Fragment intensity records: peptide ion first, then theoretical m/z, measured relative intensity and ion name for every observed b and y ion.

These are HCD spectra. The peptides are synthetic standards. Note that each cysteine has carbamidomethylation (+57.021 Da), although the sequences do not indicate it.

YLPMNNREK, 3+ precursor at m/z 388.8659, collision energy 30
444.721/999 [y7^2] 791.383/772 [y6] 660.342/725 [y5] 445.221/460 [b7^2] 396.195/226 [y6^2]
432.257/182 [y3] 546.299/113 [y4] 147.113/99 [y1] 277.155/74 [b2] 501.263/42 [y8^2]
889.435/37 [b7] 330.675/35 [y5^2] 888.436/11 [y7] 276.155/11 [y2]

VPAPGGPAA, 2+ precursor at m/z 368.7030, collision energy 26
637.330/999 [y8] 647.351/718 [b8] 540.278/629 [y7] 469.241/174 [y6] 258.145/160 [y3]
197.128/149 [b2] 479.261/134 [b6]

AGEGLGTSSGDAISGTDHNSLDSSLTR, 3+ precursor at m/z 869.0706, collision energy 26
1089.499/999 [y22^2] 1010.464/413 [y20^2] 1060.988/283 [y21^2] 966.948/217 [y19^2] 923.432/180 [y18^2]
837.408/144 [y16^2] 315.130/132 [b4] 428.214/117 [b5] 745.348/108 [y14^2] 563.315/102 [y5]
1489.688/87 [y14] 1146.041/74 [y23^2] 894.922/68 [y17^2] 1129.560/53 [y10] 258.108/51 [b3]
801.890/51 [y15^2] 992.501/49 [y9] 1174.552/49 [y24^2] 1165.523/47 [b25^2] 129.066/46 [b2]
791.426/42 [y7] 1402.656/41 [y13] 678.342/41 [y6] 175.119/40 [y1] 673.315/37 [b8]
673.321/37 [y12^2] 1673.809/35 [y16] 565.283/34 [y10^2] 1244.587/33 [y11]

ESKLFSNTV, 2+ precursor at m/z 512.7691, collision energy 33
219.134/999 [y2] 118.086/799 [y1] 458.261/347 [b4] 806.404/227 [b7] 605.329/191 [b5]
692.361/146 [b6] 345.177/140 [b3] 808.456/84 [y7] 217.082/65 [b2] 907.452/64 [b8]
895.488/56 [y8] 454.230/29 [b8^2] 333.177/24 [y3] 303.168/13 [b5^2] 567.277/12 [y5]

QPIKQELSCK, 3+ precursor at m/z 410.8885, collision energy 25
394.175/999 [y3] 446.731/653 [y7^2] 507.260/531 [y4] 636.302/267 [y5] 503.273/167 [y8^2]
307.143/137 [y2] 147.113/134 [y1] 764.361/104 [y6] 542.776/104 [b9^2] 551.800/88 [y9^2]
467.298/65 [b4] 254.133/56 [y4^2] 382.684/40 [y6^2] 197.591/17 [y3^2] 892.456/13 [y7]
462.761/11 [b8^2] 339.203/10 [b3] 226.119/8 [b2]

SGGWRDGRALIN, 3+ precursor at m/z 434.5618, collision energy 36
133.061/999 [y1] 436.710/974 [b8^2] 472.228/549 [b9^2] 528.770/538 [b10^2] 607.823/373 [y11^2]
145.061/248 [b2] 659.290/196 [b6] 550.802/160 [y9^2] 579.312/154 [y10^2] 643.389/51 [y6]
758.416/47 [y7] 246.145/46 [y2] 1056.533/46 [b10] 202.082/43 [b3] 585.312/36 [b11^2]
544.263/33 [b5] 388.162/22 [b4]

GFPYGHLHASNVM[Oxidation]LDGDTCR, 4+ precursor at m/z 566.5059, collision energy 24
640.812/999 [b12^2] 723.273/950 [y6] 608.246/938 [y5] 686.976/908 [y18^3] 836.357/716 [y7]
714.330/701 [b13^2] 205.097/325 [b2] 591.278/256 [b11^2] 436.197/207 [y3] 175.119/160 [y1]
418.682/139 [y7^2] 476.556/117 [b13^3] 551.224/104 [y4] 362.140/95 [y6^2] 455.222/88 [b8^2]

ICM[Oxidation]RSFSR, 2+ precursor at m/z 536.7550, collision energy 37
496.251/999 [y4] 175.119/620 [y1] 274.122/270 [b2] 326.680/135 [y5^2] 409.219/100 [y3]
262.151/65 [y2] 400.198/37 [y6^2] 898.391/33 [b7]

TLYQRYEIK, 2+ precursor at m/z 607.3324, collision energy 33
999.526/999 [y7] 954.468/950 [b7] 147.113/376 [y1] 260.197/328 [y2] 215.139/270 [b2]
836.462/247 [y6] 500.267/243 [y7^2] 1067.552/224 [b8] 556.809/152 [y8^2] 662.362/92 [b5]
708.404/88 [y5] 825.425/86 [b6] 477.738/60 [b7^2] 1112.610/49 [y8] 552.303/37 [y4]
378.202/22 [b3]

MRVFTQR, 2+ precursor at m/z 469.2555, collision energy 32
650.362/999 [y5] 175.119/694 [y1] 551.294/537 [y4] 763.392/407 [b6] 534.286/306 [b4]
635.333/259 [b5] 288.149/246 [b2] 404.225/217 [y3] 403.735/119 [y6^2] 387.217/107 [b3]
303.178/75 [y2] 318.170/21 [b5^2] 267.646/10 [b4^2] 325.685/8 [y5^2]

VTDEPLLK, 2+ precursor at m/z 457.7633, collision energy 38
470.334/999 [y4] 260.197/575 [y2] 815.451/363 [y7] 714.403/249 [y6] 147.113/215 [y1]
599.376/182 [y5] 201.123/156 [b2] 373.281/125 [y3] 316.150/14 [b3]

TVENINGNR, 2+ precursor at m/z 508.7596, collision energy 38
816.396/999 [y7] 460.226/410 [y4] 687.353/396 [y6] 201.123/309 [b2] 175.119/287 [y1]
573.310/207 [y5] 408.702/178 [y7^2] 346.183/141 [y3]

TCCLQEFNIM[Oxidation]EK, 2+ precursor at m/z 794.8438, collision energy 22
926.429/999 [y7] 262.086/967 [b2] 1327.602/927 [y10] 1054.487/898 [y8] 797.386/721 [y6]
423.191/610 [y3] 650.318/576 [y5] 422.116/559 [b3] 1167.571/557 [y9] 663.259/548 [b5]
535.200/525 [b4] 1166.497/472 [b9] 939.370/419 [b7] 744.320/390 [y11^2] 792.302/336 [b6]
664.305/326 [y10^2] 276.155/169 [y2] 536.275/161 [y4] 147.113/131 [y1] 1053.413/123 [b8]